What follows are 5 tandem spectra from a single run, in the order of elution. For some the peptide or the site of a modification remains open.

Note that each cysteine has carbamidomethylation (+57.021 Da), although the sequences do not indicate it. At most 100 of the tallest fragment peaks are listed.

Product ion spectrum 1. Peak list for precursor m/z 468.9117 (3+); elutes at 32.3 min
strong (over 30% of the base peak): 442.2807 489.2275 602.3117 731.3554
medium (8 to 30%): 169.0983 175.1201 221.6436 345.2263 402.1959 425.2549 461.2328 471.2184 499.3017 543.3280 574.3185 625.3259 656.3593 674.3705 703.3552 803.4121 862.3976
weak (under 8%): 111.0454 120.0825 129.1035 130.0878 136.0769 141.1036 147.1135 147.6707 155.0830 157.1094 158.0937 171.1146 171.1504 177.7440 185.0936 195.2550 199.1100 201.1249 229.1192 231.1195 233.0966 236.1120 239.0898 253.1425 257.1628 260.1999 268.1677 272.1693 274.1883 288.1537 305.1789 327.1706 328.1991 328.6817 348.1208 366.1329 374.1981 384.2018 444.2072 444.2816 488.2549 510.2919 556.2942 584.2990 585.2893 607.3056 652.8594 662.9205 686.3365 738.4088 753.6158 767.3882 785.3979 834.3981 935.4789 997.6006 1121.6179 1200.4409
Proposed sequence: RMNSLEMTPAVR (confident)
Matched intensity: 84%; Bonds covered: 10 of 11; Species: Homo sapiens; Stretches of unproven order: R1-M2
Fragment assignments: 442.2807 = y4+ | 731.3554 = b6+ | 489.2275 = b4+ | 602.3117 = b5+ | 674.3705 = y6+ | 543.3280 = y5+ | 221.6436 = y4++ | 862.3976 = b7+ | 175.1201 = y1+ | 803.4121 = y7+ | 703.3552 = a6+ | 461.2328 = a4+ | 574.3185 = a5+ | 425.2549 = y4-NH3+ | 345.2263 = y3+ | 402.1959 = b3+ | 656.3593 = y6-H2O+ | 169.0983 = internal PA | 471.2184 = b4-H2O+ | 785.3979 = y7-H2O+ | 201.1249 = internal SL | 834.3981 = a7+ | 257.1628 = y2-NH3+ | 233.0966 = internal MT | 141.1036 = internal PA-CO | 268.1677 = internal PAV | 236.1120 = b4-H2O++ | 157.1094 = y1-H2O+ | 272.1693 = y5++ | 171.1146 = internal AV | 374.1981 = a3+ | 584.2990 = b5-H2O+ | 585.2893 = b5-NH3+ | 158.0937 = y1-NH3+ | 274.1883 = y2+ | 328.6817 = y6-H2O++ | 199.1100 = internal TP | 288.1537 = b2+ | 328.1991 = y3-NH3+

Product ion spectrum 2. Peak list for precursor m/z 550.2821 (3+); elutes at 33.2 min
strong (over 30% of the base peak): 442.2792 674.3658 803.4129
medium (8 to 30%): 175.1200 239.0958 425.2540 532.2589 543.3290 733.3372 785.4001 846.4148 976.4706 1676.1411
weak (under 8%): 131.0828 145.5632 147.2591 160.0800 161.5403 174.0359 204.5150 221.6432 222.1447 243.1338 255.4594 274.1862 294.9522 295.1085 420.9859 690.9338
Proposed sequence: RSRMN(deam)SLEMTPAVR (likely) or RSR(cit)MNSLEMTPAVR (unlikely) or R(cit)SRMNSLEMTPAVR (unlikely)
Species: Homo sapiens
Fragment assignments for the first candidate: 442.2792 = y4+ | 803.4129 = y7+ | 674.3658 = y6+ | 543.3290 = y5+ | 733.3372 = b6+ | 785.4001 = y7-H2O+ | 846.4148 = b7+ | 175.1200 = y1+ | 425.2540 = y4-NH3+ | 243.1338 = internal LE | 221.6432 = y4++ | 274.1862 = y2+

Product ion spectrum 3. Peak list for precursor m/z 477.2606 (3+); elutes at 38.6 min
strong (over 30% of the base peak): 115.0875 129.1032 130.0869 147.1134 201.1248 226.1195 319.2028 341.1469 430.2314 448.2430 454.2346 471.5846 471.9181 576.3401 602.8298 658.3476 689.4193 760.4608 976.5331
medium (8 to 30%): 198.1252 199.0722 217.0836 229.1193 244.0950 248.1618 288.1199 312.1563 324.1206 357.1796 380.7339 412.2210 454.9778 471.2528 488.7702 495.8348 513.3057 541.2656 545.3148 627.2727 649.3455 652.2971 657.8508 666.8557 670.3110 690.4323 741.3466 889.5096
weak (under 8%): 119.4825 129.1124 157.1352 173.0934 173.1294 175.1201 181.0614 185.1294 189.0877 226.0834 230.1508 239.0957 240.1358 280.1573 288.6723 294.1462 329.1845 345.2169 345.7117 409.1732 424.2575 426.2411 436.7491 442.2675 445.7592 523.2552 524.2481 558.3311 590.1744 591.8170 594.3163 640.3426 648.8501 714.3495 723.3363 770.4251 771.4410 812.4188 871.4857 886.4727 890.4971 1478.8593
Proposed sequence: PQDLSEALKEATK (confident)
Matched intensity: 84%; Bonds covered: 12 of 12; Species: Homo sapiens; Stretches of unproven order: none
Fragment assignments: 129.1032 = y1-H2O+ | 576.3401 = y5+ | 341.1469 = b3+ | 448.2430 = y4+ | 658.3476 = y12-NH3++ | 602.8298 = y11++ | 226.1195 = b2+ | 976.5331 = y9+ | 201.1248 = internal LS | 760.4608 = y7+ | 471.9181 = parent-NH3+++ M+1 | 147.1134 = y1+ | 454.2346 = b4+ | 689.4193 = y6+ | 471.5846 = parent-NH3+++ | 130.0869 = y1-NH3+ | 430.2314 = y4-H2O+ | 319.2028 = y3+ | 488.7702 = y9++ | 741.3466 = b7+ | 545.3148 = y10++ | 670.3110 = b6+ | 657.8508 = y12-H2O++ | 248.1618 = y2+ | 244.0950 = internal QD | 198.1252 = a2+ | 217.0836 = internal SE | 666.8557 = y12++ | 889.5096 = y8+ | 380.7339 = y7++ | 357.1796 = internal QDL | 471.2528 = parent-H2O+++ | 288.1199 = internal SEA | 199.0722 = internal SE-H2O | 324.1206 = b3-NH3+ | 652.2971 = b6-H2O+ | 229.1193 = internal DL | 541.2656 = b5+ | 442.2675 = internal EALK | 345.2169 = y6++ | 329.1845 = internal KEA | 558.3311 = y5-H2O+ | 723.3363 = b7-H2O+ | 173.0934 = internal AT | 871.4857 = y8-H2O+ | 523.2552 = b5-H2O+ | 185.1294 = internal AL | 436.7491 = y8-NH3++ | 230.1508 = y2-H2O+ | 288.6723 = y5++ | 591.8170 = b11++ | 594.3163 = y11-NH3++ | 280.1573 = y5-NH3++ | 173.1294 = internal LS-CO | 189.0877 = internal SE-CO | 157.1352 = internal AL-CO

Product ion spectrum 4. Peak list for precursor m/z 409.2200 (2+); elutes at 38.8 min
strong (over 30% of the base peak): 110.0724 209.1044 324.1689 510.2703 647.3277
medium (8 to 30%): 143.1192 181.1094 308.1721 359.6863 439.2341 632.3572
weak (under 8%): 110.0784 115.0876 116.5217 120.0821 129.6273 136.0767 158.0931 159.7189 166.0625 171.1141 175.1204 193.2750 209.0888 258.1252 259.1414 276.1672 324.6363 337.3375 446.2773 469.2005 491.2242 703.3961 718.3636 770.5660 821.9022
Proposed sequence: VAHAYTR (probable)
Matched intensity: 84%; Bonds covered: 6 of 6; Stretches of unproven order: none
Fragment assignments: 510.2703 = y4+ | 324.1689 = y5++ | 110.0724 = immonium H | 209.1044 = internal AH | 647.3277 = y5+ | 439.2341 = y3+ | 359.6863 = y6++ | 181.1094 = internal AH-CO | 308.1721 = b3+ | 143.1192 = a2+ | 175.1204 = y1+ | 718.3636 = y6+ | 259.1414 = y2-NH3+ | 158.0931 = y1-NH3+ | 171.1141 = b2+ | 276.1672 = y2+ | 136.0767 = immonium Y

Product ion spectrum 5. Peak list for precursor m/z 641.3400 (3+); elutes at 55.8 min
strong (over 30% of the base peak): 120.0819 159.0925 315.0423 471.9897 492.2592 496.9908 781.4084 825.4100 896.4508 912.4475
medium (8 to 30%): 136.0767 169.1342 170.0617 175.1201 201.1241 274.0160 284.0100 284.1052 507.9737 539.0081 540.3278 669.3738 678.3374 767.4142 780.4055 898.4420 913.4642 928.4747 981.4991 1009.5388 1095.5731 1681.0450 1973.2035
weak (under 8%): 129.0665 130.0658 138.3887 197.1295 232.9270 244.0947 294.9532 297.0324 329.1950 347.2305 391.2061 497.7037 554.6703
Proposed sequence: RKAALEQ(deam)DLAFWYGPR (probable)
Matched intensity: 34%; Bonds covered: 7 of 15; Species: Homo sapiens; Stretches of unproven order: R1-D8, G14-P15
Fragment assignments: 159.0925 = immonium W | 825.4100 = y6+ | 896.4508 = y7+ | 120.0819 = immonium F | 492.2592 = y4+ | 136.0767 = immonium Y | 678.3374 = y5+ | 175.1201 = y1+ | 1009.5388 = y8+ | 329.1950 = y3+

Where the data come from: The biological source of the sample is Homo sapiens. Fragmentation type: HCD.